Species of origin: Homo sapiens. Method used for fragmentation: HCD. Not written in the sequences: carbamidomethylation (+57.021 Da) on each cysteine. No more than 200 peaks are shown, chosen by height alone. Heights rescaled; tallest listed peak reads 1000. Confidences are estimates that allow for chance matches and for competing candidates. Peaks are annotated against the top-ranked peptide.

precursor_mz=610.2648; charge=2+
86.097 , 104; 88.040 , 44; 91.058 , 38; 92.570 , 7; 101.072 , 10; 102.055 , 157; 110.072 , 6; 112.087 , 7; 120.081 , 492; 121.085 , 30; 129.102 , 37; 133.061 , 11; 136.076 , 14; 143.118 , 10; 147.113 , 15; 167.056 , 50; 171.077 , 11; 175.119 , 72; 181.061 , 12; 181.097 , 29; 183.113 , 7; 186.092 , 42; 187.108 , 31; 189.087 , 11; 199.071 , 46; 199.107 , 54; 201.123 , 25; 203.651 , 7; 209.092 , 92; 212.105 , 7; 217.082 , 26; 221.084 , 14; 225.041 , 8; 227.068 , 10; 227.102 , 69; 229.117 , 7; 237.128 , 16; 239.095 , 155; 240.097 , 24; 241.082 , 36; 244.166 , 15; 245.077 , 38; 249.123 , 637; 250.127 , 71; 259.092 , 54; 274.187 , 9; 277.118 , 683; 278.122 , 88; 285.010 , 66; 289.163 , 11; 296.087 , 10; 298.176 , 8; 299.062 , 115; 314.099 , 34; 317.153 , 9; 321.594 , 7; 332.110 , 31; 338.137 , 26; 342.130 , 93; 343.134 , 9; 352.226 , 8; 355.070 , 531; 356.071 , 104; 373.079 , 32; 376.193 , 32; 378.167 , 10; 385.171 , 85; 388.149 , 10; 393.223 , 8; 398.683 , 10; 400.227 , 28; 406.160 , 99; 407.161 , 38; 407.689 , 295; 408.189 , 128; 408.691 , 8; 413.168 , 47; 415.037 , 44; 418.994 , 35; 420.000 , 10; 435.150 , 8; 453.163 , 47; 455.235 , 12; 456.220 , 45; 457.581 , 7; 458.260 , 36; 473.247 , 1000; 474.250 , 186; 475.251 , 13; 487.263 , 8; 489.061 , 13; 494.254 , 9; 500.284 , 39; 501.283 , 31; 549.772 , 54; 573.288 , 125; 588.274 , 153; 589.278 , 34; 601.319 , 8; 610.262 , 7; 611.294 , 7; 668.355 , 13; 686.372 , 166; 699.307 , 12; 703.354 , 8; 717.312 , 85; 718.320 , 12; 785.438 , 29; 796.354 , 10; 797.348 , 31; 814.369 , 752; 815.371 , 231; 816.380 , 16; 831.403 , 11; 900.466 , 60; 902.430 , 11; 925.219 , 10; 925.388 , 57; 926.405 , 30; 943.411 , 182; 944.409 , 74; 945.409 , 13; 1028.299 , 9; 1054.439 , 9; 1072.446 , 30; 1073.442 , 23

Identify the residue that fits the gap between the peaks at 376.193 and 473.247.
Taking the difference yields 97.054, in agreement with proline (P), residue mass 97.053.

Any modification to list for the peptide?
The answer is no.

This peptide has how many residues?
Residue count: 10.

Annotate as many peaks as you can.
88.040 is imm(D); 102.055 is imm(E); 112.087 is imm(R-NH3); 120.081 is imm(F); 121.085 is imm(F) M+1; 175.119 is y1; 199.107 is internal-EP-CO; 209.092 is internal-EP-H2O; 217.082 is internal-ED-CO; 227.068 is internal-ED-H2O; 227.102 is internal-EP; 241.082 is internal-EE-H2O; 245.077 is internal-ED; 249.123 is a2; 250.127 is a2 M+1; 259.092 is internal-EE; 277.118 is b2; 278.122 is b2 M+1; 289.163 is y2; 342.130 is internal-PED; 343.134 is internal-PED M+1; 376.193 is y3; 378.167 is a3; 388.149 is b3-H2O; 398.683 is y7-H2O 2+; 406.160 is b3; 407.161 is b3 M+1; 407.689 is y7 2+; 408.189 is y7 2+ M+1; 408.691 is y7 2+ M+2; 455.235 is y4-H2O; 456.220 is y4-NH3; 473.247 is y4; 474.250 is y4 M+1; 475.251 is y4 M+2; 588.274 is y5; 589.278 is y5 M+1; 610.262 is parent 2+; 699.307 is y6-H2O; 717.312 is y6; 718.320 is y6 M+1; 796.354 is y7-H2O; 797.348 is y7-NH3; 814.369 is y7; 815.371 is y7 M+1; 816.380 is y7 M+2; 943.411 is y8; 944.409 is y8 M+1; 945.409 is y8 M+2; 1054.439 is y9-H2O; 1072.446 is y9; 1073.442 is y9 M+1

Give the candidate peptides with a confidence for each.
FEEPEDPSNR
Confidence: 0.99
Other possibilities: nothing close

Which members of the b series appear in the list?
b2 and b3.

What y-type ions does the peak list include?
y1, y2, y3, y4, y5, y6, y7, y8 and y9.